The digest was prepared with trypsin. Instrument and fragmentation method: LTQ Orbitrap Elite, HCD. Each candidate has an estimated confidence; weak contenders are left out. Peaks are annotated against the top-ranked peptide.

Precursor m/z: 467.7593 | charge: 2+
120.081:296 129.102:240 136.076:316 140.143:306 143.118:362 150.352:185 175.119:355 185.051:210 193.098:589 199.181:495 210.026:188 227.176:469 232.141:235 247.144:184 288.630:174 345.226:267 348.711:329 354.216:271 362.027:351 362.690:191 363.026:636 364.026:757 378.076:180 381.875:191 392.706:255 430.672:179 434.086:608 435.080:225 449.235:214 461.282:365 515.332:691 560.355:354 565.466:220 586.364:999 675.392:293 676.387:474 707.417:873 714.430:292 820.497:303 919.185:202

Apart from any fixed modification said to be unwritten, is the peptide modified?
Negative.

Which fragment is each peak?
136.08: imm(Y); 175.12: y1; 193.10: a2; 232.14: y2; 345.23: y3; 515.33: y5; 586.36: y6; 714.43: y7

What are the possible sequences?
GYQAGILGR (confidence 99%)